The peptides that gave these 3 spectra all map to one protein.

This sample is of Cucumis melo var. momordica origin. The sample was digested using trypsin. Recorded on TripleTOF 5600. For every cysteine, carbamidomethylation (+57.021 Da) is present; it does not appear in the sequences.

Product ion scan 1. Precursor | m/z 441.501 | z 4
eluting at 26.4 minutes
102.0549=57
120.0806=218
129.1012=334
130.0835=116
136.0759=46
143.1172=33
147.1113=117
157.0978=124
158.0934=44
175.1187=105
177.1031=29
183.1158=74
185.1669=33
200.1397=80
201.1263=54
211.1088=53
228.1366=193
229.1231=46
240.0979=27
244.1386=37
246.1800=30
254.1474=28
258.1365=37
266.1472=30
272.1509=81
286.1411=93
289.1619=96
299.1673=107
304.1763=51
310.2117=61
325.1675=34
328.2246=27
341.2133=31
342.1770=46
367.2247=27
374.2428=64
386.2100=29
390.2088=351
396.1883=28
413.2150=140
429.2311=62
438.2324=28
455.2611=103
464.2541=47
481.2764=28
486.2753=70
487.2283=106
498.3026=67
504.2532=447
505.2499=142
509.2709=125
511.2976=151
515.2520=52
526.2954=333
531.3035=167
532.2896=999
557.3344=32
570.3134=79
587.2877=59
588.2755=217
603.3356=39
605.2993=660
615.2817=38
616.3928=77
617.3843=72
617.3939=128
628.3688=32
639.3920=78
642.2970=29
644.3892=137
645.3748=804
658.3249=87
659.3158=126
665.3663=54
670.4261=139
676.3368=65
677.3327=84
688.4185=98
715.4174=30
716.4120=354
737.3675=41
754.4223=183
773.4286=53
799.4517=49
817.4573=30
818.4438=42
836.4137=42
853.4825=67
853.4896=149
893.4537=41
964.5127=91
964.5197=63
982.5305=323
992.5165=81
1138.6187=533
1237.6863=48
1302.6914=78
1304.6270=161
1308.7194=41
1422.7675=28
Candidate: LNLNAVGVEVDKHGAVK - confident
Identified fragments: imm(E) 102.0549, y1-H2O 129.1012, y1 147.1113, a2 200.1397, b2-NH3 211.1088, b2 228.1366, y2 246.1800, int GVE 286.1411, b3 341.2133, int NLN 342.1770, y4 374.2428, int NLNA 413.2150, b4-NH3 438.2324, b4 455.2611, a5 498.3026, b5-NH3 509.2709, y5 511.2976, b5 526.2954, y10-H2O^2 532.2896, y6 639.3920, b7-NH3 665.3663, y7 754.4223, y8 853.4896, y9-H2O 964.5197, y9 982.5305, y11 1138.6187, y12 1237.6863, y13 1308.7194, y14 1422.7675

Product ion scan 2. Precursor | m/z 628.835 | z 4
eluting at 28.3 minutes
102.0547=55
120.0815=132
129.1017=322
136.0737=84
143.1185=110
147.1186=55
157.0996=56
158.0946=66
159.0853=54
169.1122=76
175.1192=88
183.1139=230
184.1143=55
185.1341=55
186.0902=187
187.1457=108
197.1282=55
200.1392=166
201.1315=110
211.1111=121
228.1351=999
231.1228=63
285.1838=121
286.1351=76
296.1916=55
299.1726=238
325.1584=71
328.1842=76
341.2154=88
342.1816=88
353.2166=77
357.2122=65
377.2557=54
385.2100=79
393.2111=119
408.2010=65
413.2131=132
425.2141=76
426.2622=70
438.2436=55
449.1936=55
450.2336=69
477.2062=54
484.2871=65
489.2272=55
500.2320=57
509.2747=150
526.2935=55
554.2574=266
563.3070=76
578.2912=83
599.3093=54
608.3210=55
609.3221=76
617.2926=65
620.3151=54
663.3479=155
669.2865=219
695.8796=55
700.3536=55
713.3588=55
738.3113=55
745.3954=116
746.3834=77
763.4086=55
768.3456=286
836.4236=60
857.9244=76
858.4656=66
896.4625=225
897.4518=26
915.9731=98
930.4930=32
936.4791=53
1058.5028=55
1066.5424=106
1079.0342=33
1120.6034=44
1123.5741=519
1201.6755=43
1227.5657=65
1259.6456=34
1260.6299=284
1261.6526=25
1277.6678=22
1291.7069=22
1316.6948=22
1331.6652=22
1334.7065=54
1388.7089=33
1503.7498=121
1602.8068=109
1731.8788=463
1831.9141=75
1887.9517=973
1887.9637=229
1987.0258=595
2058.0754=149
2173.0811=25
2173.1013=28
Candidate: LNLNAVGVEVDKHGAVKVDEYSR - confident
Identified fragments: imm(E) 102.0547, imm(Y) 136.0737, y1-NH3 158.0946, y1 175.1192, a2 200.1392, b2-NH3 211.1111, b2 228.1351, int LNA 299.1726, int VEV 328.1842, b3 341.2154, int VGVE 385.2100, int NLNA 413.2131, y3 425.2141, b5-NH3 509.2747, b5 526.2935, y4 554.2574, y5 669.2865, y6 768.3456, y15-NH3^2 857.9244, y7 896.4625, y16^2 915.9731, y9 1066.5424, y10 1123.5741, y11 1260.6299, y12 1388.7089, y13 1503.7498, y14 1602.8068, y15 1731.8788, y17 1887.9517, y18 1987.0258, y19 2058.0754

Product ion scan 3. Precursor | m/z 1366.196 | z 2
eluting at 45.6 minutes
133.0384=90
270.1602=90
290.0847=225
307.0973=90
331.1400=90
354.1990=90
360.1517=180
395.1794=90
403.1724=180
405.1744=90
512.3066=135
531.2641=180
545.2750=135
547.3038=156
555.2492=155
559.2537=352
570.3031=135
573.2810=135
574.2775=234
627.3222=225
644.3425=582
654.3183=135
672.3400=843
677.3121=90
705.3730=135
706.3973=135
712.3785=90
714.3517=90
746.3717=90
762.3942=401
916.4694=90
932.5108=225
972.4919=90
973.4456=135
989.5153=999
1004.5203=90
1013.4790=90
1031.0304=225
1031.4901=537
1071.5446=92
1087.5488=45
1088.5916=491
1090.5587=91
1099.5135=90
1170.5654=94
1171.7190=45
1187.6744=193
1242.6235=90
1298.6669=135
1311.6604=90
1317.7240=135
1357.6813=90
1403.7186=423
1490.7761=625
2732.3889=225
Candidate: VGICELPFDPISSEVVGGIGGTCVIR - confident
Identified fragments: a5 531.2641, y4 547.3038, b5 559.2537, a6 644.3425, b6-H2O 654.3183, b6 672.3400, y6 705.3730, y7 762.3942, b8 916.4694, y9 932.5108, y10-NH3 972.4919, y10 989.5153, b9-H2O 1013.4790, b9 1031.4901, y11-NH3 1071.5446, y11 1088.5916, y12 1187.6744, y13-H2O 1298.6669, parent-NH3^2 1357.6813, y14 1403.7186, y15 1490.7761

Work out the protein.
Glutathione reductase (E5676_scaffold434G002600, A0A5A7U178).

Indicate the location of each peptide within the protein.
VGICELPFDPISSEVVGGIGGTCVIR (48-73), LNLNAVGVEVDKHGAVK (302-318), LNLNAVGVEVDKHGAVKVDEYSR (302-324).

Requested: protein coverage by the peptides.
Residues covered: 49; residues in the protein: 496; coverage: 10%.